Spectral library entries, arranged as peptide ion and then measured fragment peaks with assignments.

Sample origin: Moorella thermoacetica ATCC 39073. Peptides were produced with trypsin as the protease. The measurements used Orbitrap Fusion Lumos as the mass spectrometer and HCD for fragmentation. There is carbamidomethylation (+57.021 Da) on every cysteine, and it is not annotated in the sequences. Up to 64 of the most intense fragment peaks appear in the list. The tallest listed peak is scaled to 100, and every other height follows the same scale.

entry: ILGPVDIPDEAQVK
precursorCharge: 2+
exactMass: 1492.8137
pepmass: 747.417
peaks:
110.072 4
127.087 7 <int. GP-CO>
129.103 4 <y(1)-H2O>
136.076 9
147.113 4 <y(1)>
155.082 12 <int. GP>
169.134 12 <int. PV-CO>
175.120 7
178.244 6
183.150 8 <int. IP-CO>
187.108 9
197.129 6 <int. PV>
199.181 23 <a(2)>
203.103 4
211.144 13 <int. IP>
226.155 5
227.176 10 <b(2)>
228.171 4 <y(2)-H2O>
234.145 4
254.150 7 <int. GPV>
312.156 17 <int. PVD>
316.166 4
318.147 6
339.240 4
342.130 4 <int. PDE>
342.188 7
369.177 18 <int. GPVD>
400.218 5
402.261 4
413.168 5 <int. PDEA>
419.243 4
425.239 4 <int. PVDI>
429.250 4
430.255 6
436.258 4
445.278 7 <y(4)>
454.267 12
464.248 5
482.261 9
529.288 4
533.300 5
541.226 14 <int. PDEAQ>
561.296 6
568.323 10
574.320 12 <y(5)>
605.819 5 <y(11)++>
640.296 10 <int. PDEAQV>
689.351 4 <y(6)>
737.900 4
738.398 5
769.366 4
786.401 100 <y(7)>
792.360 6
899.490 17 <y(8)>
905.440 8
1005.529 4
1014.511 33 <y(9)>
1018.523 5
1042.602 4
1113.578 8 <y(10)>
1210.637 5 <y(11)>
1212.710 4
1246.637 4
1267.654 19 <y(12)>
Estimated probability: 0.99

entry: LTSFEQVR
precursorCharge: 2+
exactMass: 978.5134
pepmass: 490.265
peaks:
110.072 5
120.081 5 <imm. F>
125.107 3
129.103 5
136.076 9
142.123 12
143.118 12
147.113 4
152.107 6
155.118 2
169.134 5
171.113 3
173.129 4
175.119 18 <y(1)>
178.253 3
183.113 4
187.144 24 <a(2)>
197.129 9 <b(2)-H2O>
200.139 12 <int. QV-CO>
201.124 3
207.113 9 <int. SF-CO>
215.139 12 <b(2)>
228.134 2 <int. QV>
235.108 2 <int. SF>
251.103 4
258.107 2 <int. EQ>
274.187 3 <y(2)>
284.162 3 <b(3)-H2O>
375.224 3
379.159 3
388.159 3
402.247 11 <y(3)>
406.172 5
415.712 6
425.709 2
451.205 3
460.218 3
468.235 2
472.716 2
481.228 8
481.721 2
513.277 3 <y(4)-H2O>
531.289 23 <y(4)>
535.232 2
578.261 3
630.359 3
638.312 2
648.306 3
661.304 3
678.358 23 <y(5)>
679.300 6
709.351 3
747.378 4 <y(6)-H2O>
753.377 10
765.390 100 <y(6)>
780.384 5
792.336 3
793.415 3
810.345 3
830.414 4
848.428 3 <y(7)-H2O>
866.437 40 <y(7)>
876.427 9
880.453 3
Estimated probability: 0.99